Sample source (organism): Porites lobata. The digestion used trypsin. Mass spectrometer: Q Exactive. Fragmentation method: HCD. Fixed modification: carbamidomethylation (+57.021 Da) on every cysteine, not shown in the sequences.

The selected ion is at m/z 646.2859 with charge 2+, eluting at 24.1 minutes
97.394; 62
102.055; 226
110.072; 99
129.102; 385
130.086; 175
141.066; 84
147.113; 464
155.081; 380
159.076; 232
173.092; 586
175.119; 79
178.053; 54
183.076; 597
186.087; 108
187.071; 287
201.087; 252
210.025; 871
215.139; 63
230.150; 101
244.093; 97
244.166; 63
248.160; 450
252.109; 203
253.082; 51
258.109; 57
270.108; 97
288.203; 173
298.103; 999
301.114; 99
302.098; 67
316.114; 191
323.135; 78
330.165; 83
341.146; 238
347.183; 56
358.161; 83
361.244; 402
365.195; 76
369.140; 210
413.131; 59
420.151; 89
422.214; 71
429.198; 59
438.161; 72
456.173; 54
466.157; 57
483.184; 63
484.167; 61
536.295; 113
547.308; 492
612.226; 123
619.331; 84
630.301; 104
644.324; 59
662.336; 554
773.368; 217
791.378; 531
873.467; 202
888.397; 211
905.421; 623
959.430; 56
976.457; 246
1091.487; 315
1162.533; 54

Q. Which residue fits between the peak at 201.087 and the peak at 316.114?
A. The step is 115.027; aspartate (D) has residue mass 115.027 and matches it.

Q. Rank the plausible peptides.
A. EADANEDGELTK (99%)

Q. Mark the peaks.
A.
- y1, 147.113
- y2, 248.160
- y3, 361.244
- y5, 547.308
- y6, 662.336
- y7, 791.378
- y8, 905.421
- y9, 976.457
- y10, 1091.487
- b2, 201.087
- b3, 316.114
- y1-H2O, 129.102
- y1-NH3, 130.086
- y2-H2O, 230.150
- y6-H2O, 644.324
- y7-H2O, 773.368
- y8-NH3, 888.397
- y9-NH3, 959.430
- b2-H2O, 183.076
- b3-H2O, 298.103
- b4-H2O, 369.140
- b5-H2O, 483.184
- b5-NH3, 484.167
- b6-H2O, 612.226
- a1, 102.055
- a2, 173.092
- int. AD-CO, 159.076
- int. AN, 186.087
- int. AD, 187.071
- int. LT, 215.139
- int. NE, 244.093
- int. ADA, 258.109
- int. DAN, 301.114
- int. EDG, 302.098

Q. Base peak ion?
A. You are looking at b3-H2O at m/z 298.103, which corresponds to the first 3 residues (EAD), charge 1+ after loss of water.

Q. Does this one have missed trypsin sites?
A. No.

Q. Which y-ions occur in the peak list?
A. y1, y2, y3, y5, y6, y7, y8, y9 and y10.